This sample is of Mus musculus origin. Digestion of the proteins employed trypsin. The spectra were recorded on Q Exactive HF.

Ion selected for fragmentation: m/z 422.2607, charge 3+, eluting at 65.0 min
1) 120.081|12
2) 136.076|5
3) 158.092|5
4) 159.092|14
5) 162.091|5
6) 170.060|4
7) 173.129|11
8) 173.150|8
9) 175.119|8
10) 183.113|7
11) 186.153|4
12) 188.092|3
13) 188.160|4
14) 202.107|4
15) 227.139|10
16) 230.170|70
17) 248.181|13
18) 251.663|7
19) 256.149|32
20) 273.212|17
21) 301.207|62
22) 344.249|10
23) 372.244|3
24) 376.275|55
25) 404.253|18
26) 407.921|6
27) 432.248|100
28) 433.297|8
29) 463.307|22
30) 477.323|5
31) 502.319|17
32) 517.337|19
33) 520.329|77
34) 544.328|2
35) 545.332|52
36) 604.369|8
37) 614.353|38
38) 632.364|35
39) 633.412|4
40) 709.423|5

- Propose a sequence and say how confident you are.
  1. [TMT6plex]-AMLSLGSK[TMT6plex] (firm)

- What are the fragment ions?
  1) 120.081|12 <?>
2) 136.076|5 <?>
3) 158.092|5 <?>
4) 159.092|14 <?>
5) 162.091|5 <?>
6) 170.060|4 <?>
7) 173.129|11 <?>
8) 173.150|8 <?>
9) 175.119|8 <?>
10) 183.113|7 <?>
11) 186.153|4 <?>
12) 188.092|3 <?>
13) 188.160|4 <?>
14) 202.107|4 <?>
15) 227.139|10 <?>
16) 230.170|70 <whole tag>
17) 248.181|13 <?>
18) 251.663|7 <y3-H2O^2>
19) 256.149|32 <?>
20) 273.212|17 <a1>
21) 301.207|62 <b1>
22) 344.249|10 <?>
23) 372.244|3 <?>
24) 376.275|55 <y1>
25) 404.253|18 <a2>
26) 407.921|6 <?>
27) 432.248|100 <b2>
28) 433.297|8 <?>
29) 463.307|22 <y2>
30) 477.323|5 <?>
31) 502.319|17 <y3-H2O>
32) 517.337|19 <a3>
33) 520.329|77 <y3>
34) 544.328|2 <?>
35) 545.332|52 <b3>
36) 604.369|8 <a4>
37) 614.353|38 <b4-H2O>
38) 632.364|35 <b4>
39) 633.412|4 <y4>
40) 709.423|5 <?>

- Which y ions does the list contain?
  y1, y2, y3 and y4.